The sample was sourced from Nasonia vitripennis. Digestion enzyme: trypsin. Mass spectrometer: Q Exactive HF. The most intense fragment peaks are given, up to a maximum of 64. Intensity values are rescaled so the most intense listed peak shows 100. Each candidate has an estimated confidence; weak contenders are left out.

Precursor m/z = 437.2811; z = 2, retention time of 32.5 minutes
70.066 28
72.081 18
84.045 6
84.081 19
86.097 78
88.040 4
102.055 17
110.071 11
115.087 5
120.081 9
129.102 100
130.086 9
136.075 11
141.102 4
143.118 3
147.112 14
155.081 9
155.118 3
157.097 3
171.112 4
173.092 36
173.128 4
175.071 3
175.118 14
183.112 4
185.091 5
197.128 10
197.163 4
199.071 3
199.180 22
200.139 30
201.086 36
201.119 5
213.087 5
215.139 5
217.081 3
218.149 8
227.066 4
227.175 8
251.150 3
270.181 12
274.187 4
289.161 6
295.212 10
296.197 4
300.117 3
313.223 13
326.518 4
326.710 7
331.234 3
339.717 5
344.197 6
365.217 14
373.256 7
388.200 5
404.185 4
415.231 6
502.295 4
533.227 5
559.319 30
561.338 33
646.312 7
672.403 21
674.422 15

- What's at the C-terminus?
  It is lysine (K).

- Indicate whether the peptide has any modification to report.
  Nope.

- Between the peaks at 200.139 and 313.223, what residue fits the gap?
  Between the peaks lies a gap of 113.084, matching leucine or isoleucine (L/I), for which the residue mass is 113.084.

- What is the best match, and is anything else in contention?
  1. AKLPVFAK	very high

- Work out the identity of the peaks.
  m/z 70.07: immonium P
m/z 72.08: immonium V
m/z 84.08: immonium K-NH3
m/z 86.10: immonium L/I
m/z 120.08: immonium F
m/z 129.10: y1-H2O
m/z 130.09: y1-NH3
m/z 147.11: y1
m/z 183.11: b2-NH3
m/z 197.13: b4-NH3 2+
m/z 200.14: b2
m/z 218.15: y2
m/z 295.21: b3-H2O
m/z 296.20: b3-NH3
m/z 313.22: b3
m/z 344.20: int(PVF)
m/z 365.22: y3
m/z 415.23: int(PVFA)
m/z 561.34: y5
m/z 674.42: y6
Looks chimeric with: AELGEVVR/2 at m/z 436.74, with y1 175.12, b2 201.09, y2 274.19, y3 373.26, y4 502.30, y5 559.32, y6 672.40